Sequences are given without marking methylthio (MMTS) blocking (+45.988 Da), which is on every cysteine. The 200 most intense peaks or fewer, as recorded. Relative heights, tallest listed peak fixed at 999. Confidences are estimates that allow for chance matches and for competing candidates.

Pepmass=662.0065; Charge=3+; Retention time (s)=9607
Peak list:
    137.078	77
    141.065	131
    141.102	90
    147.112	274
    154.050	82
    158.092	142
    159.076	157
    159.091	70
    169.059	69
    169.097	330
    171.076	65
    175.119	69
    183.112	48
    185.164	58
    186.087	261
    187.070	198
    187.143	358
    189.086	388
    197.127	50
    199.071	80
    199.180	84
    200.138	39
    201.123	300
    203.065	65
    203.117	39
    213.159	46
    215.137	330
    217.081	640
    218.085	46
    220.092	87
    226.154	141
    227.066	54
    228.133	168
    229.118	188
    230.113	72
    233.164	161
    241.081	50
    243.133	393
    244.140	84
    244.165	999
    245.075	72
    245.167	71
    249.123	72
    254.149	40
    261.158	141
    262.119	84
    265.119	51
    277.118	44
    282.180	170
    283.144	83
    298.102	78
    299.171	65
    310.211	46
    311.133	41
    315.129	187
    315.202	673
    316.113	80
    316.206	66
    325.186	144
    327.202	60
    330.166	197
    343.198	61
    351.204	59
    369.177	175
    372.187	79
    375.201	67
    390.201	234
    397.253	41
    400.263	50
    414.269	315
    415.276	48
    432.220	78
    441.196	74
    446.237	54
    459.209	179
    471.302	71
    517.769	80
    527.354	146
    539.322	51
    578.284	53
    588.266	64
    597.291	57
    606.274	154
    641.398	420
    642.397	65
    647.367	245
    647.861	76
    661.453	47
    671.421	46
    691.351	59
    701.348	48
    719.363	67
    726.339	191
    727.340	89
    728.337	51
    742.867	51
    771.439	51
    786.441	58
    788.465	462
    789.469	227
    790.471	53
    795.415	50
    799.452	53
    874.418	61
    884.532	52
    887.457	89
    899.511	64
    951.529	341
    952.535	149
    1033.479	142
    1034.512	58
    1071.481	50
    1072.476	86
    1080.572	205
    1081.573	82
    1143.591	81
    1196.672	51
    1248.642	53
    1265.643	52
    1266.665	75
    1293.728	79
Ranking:
* SELEFLGQEYFNIVAPK: 0.99
Modified residues: none | Molecular formula: C93H138N20O28 | Calculated mass: 1982.9989 Da | Mass error: -0.6 ppm | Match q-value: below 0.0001 | From protein: Golgi to ER traffic protein 4 (GET4, Q12125) | Residues: 279-295 | Residues whose order the peaks leave open: S1-E2, G7-Q8
Fragment ions: 141.102: int AP-CO | 147.112: y_1 | 158.092: int GQ-CO | 169.097: int AP | 185.164: int IV-CO | 186.087: int GQ | 189.086: a_2 | 199.071: b_2-H2O | 200.138: int NI-CO | 213.159: int IV | 215.137: int EL-CO | 217.081: b_2 | 218.085: b_2 isotope | 226.154: y_2-H2O | 228.133: int NI | 233.164: int FL-CO | 243.133: int EL | 244.165: y_2 | 245.167: y_2 isotope | 249.123: int EF-CO | 261.158: int FL | 262.119: int FN | 277.118: int EF | 299.171: int LGQ | 315.129: int GQE | 315.202: y_3 | 316.206: y_3 isotope | 327.202: int NIV | 330.166: b_3 | 375.201: int FNI | 390.201: int LEF | 414.269: y_4 | 415.276: y_4 isotope | 441.196: b_4-H2O | 446.237: int FLGQ | 459.209: b_4 | 527.354: y_5 | 578.284: a_5 | 588.266: b_5-H2O | 606.274: b_5 | 641.398: y_6 | 642.397: y_6 isotope | 701.348: b_6-H2O | 719.363: b_6 | 771.439: y_7-NH3 | 788.465: y_7 | 789.469: y_7 isotope | 790.471: y_7 2nd isotope | 951.529: y_8 | 952.535: y_8 isotope | 1033.479: b_9 | 1080.572: y_9 | 1081.573: y_9 isotope | 1265.643: y_11

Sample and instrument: Source organism: Saccharomyces cerevisiae. Sample details: material: whole cell lysate, affinity pulldown eluate; medium: YPD; time: mid-exponential phase. The peptides result from digestion with trypsin. Instrument = Q Exactive.